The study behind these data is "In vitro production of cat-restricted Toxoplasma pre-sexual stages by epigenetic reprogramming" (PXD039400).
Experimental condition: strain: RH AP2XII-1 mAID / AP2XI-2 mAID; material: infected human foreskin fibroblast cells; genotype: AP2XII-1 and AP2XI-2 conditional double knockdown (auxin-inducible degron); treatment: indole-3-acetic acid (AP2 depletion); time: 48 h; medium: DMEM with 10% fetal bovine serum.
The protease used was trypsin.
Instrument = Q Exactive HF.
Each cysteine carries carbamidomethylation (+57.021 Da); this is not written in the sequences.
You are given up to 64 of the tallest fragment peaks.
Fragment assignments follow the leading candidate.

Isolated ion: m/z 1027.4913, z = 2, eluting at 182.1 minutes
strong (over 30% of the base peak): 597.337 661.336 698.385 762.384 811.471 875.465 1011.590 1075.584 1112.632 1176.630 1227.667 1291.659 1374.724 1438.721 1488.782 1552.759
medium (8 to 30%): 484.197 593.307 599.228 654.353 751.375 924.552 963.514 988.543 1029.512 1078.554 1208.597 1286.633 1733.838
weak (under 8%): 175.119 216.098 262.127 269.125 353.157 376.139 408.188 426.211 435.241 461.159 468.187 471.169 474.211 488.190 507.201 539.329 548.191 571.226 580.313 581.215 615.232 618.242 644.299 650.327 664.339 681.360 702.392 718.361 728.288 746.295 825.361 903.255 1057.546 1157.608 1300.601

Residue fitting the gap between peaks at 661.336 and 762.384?
Between the peaks lies a gap of 101.048, matching threonine (T), for which the residue mass is 101.048.

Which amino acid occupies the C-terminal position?
R, that is, arginine.

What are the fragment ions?
175.12  y1
353.16  b6-H2O
435.24  y3
484.20  b7-H2O
580.31  y10-NH3^2
597.34  y5-CH4SO
599.23  b8-NH3
661.34  y5
698.39  y6-CH4SO
746.30  b9-NH3
762.38  y6
811.47  y7-CH4SO
875.47  y7
924.55  y8-CH4SO
988.54  y8
1011.59  y9-CH4SO
1075.58  y9
1112.63  y10-CH4SO
1176.63  y10
1227.67  y11-CH4SO
1291.66  y11
1374.72  y12-CH4SO
1438.72  y12
1552.76  y13

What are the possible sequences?
- GAGAGGMNFDTSLITPEM(ox)LR: 0.99